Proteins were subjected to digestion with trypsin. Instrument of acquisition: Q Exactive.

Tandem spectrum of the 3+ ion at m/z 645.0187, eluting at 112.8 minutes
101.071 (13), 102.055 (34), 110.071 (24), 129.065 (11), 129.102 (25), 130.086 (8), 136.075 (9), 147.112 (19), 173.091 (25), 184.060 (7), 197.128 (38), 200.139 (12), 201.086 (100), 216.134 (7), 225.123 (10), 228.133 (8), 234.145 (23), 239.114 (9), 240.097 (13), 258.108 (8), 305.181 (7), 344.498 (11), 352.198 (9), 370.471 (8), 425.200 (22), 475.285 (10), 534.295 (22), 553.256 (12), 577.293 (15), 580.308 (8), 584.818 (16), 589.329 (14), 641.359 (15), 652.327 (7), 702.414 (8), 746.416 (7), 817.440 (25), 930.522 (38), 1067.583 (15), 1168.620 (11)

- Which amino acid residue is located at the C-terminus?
  Lysine, symbol K.

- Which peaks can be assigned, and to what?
  147.112 is y(1); 234.145 is y(2); 305.181 is y(3); 475.285 is y(5); 589.329 is y(6); 702.414 is y(7); 817.440 is y(8); 930.522 is y(9); 1067.583 is y(10); 534.295 is y(10)^2; 1168.620 is y(11); 584.818 is y(11)^2; 641.359 is y(12)^2; 225.123 is b(2); 425.200 is b(4); 553.256 is b(5); 652.327 is b(6); 129.102 is y(1)-H2O; 130.086 is y(1)-NH3; 216.134 is y(2)-H2O; 746.416 is y(14)-NH3^2; 197.128 is a(2); 173.091 is internal-AE-CO; 200.139 is internal-QV-CO; 201.086 is internal-AE; 228.133 is internal-QV; 239.114 is internal-TH; 240.097 is internal-EQ-H2O; 258.108 is internal-EQ; 352.198 is internal-LTH; 101.071 is Imm-Q; 102.055 is Imm-E; 110.071 is Imm-H

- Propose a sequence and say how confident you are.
  (-17.03)-QLAEQVLTHLDLNGIASK
ID confidence: 99%

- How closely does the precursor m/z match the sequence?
  The error is +1.4 ppm relative to the theoretical m/z of 645.0178.

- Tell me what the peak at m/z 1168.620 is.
  The annotation at m/z 1168.620 is y(11), which stands for the last 11 residues (THLDLNGIASK), charge 1+.